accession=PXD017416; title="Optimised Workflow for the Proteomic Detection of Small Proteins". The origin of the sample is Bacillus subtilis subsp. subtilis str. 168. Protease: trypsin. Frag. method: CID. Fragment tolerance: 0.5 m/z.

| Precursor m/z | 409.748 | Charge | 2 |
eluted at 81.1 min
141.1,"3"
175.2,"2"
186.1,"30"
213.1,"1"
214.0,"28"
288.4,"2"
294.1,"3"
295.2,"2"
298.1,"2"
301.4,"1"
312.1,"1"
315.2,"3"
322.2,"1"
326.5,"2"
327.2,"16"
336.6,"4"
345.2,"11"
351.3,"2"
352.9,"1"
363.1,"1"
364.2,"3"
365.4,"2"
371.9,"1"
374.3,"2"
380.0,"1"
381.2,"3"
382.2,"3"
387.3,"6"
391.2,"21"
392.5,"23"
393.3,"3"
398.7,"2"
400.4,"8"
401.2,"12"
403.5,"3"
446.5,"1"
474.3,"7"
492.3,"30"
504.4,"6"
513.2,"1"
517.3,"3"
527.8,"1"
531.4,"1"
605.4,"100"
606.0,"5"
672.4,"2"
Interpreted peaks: y(3) +GLR = 345.2, y(4) +F = 492.3, y(5) +L = 605.4, b(2) +[Carbamidomethyl]-GV = 214.0, b(3) +L = 327.2, a(2) = 186.1
First choice: [Carbamidomethyl]-GVLFGLR
Estimated confidence: likely
Precursor neutral mass: 817.481 Da